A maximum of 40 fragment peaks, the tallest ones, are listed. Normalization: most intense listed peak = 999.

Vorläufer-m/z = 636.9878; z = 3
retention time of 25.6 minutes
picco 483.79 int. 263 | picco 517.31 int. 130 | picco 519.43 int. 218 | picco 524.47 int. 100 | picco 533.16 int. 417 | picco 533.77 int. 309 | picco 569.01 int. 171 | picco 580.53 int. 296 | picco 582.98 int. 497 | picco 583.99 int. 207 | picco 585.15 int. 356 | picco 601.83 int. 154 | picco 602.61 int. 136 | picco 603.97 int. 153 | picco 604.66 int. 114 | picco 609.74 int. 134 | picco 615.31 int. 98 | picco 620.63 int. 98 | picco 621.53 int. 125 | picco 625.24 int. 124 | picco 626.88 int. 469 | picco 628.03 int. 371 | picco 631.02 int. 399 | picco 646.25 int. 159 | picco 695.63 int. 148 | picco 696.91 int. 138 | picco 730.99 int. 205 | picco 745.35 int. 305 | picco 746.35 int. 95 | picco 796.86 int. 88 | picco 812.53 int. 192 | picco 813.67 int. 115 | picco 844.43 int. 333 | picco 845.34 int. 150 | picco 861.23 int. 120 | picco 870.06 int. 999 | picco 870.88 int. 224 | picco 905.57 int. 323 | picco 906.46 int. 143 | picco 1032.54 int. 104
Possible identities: {"VADYAHDHGVVVEAELGK": 0.99}
Modifications: none | Calculated mass: 1907.9377 Da | Cleavages seen: 12 of 17 | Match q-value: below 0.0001 | Order taken from the database: D7-G9, A14-E15, L16-K18
Peaks accounted for: 483.79 [b9²⁺], 517.31 [y5], 533.16 [b10²⁺], 580.53 [y16³⁺], 582.98 [b11²⁺], 626.88 [y12²⁺], 631.02 [precursor-H2O³⁺], 646.25 [y6], 695.63 [y13²⁺], 696.91 [b13²⁺], 730.99 [y14²⁺], 745.35 [y7], 746.35 [y7+i], 796.86 [b15²⁺], 812.53 [y15²⁺], 844.43 [y8], 845.34 [y8+i], 870.06 [y16²⁺], 905.57 [y17²⁺]

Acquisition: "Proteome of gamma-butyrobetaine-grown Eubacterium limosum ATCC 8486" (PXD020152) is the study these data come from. The sample was prepared from Eubacterium limosum. Sample details: strain: ATCC 8486; genome: CP019962.1; material: cells; treatment: gamma-butyrobetaine as growth substrate; dose: 50 mM; medium: defined anaerobic low salt medium. Protease: trypsin. The peptides were measured on Orbitrap Fusion. Fragment tolerance: 0.5 m/z.